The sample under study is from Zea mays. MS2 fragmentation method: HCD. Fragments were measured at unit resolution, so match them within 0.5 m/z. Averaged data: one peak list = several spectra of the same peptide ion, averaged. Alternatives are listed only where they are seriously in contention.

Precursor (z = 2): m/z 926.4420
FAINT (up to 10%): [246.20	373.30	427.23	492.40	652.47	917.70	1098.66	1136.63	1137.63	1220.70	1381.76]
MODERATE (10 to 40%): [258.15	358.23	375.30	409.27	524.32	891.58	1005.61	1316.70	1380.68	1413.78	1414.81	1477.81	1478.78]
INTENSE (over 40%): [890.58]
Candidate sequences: {"QFVPPM(ox)MDPVLGDYAR": "50%", "QFVPPMM(ox)DPVLGDYAR": "45%"}
The fragments leave the site open.
Marked peaks (first sequence): {"246.20": "y2", "409.27": "y3", "524.32": "y4", "890.58": "y8", "1005.61": "y9", "1136.63": "y10", "1380.68": "y12", "1477.81": "y13", "375.30": "b3", "258.15": "b2-H2O", "358.23": "b3-NH3", "917.70": "precursor-H2O++", "891.58": "y8 M+1", "1137.63": "y10 M+1", "1381.76": "y12 M+1", "1478.78": "y13 M+1"}